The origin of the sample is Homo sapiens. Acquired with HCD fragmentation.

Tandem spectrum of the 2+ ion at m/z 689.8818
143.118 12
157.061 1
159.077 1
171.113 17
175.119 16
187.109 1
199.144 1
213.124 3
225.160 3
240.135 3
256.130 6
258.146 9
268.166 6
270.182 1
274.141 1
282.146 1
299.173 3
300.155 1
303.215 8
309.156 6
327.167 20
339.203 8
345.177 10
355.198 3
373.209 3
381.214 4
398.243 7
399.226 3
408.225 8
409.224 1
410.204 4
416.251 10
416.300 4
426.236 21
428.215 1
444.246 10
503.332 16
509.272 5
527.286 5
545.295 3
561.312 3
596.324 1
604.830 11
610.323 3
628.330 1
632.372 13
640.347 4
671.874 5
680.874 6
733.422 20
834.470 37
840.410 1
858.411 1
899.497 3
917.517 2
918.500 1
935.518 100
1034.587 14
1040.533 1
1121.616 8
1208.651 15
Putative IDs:
  VASSVTTTESIKR [0.99]
Chemical formula: C57H103N17O22 | Calculated mass: 1377.7464 Da | Precursor error: +1.9 ppm | Matched intensity: 82% | Backbone bonds with an ion: 12 of 12 | Organism: Homo sapiens | Observed mass: 1377.749 Da
Peak identities:
a2: 143.118
internal AS: 159.077
b2: 171.113
y1: 175.119
internal SV: 187.109
b3-H2O: 240.135
internal SSV-H2O: 256.130
b3: 258.146
internal SSV: 274.141
y2: 303.215
b4-H2O: 327.167
b4: 345.177
y7-NH3^2+: 409.224
a5: 416.251
y3: 416.300
b5-H2O: 426.236
b5: 444.246
y4: 503.332
b6-H2O: 527.286
b6: 545.295
y10^2+: 561.312
y11^2+: 604.830
b7-H2O: 628.330
y5: 632.372
y12^2+: 640.347
precursor-H2O^2+: 680.874
y6: 733.422
y7: 834.470
y8-NH3: 918.500
y8: 935.518
y9: 1034.587
y10: 1121.616
y11: 1208.651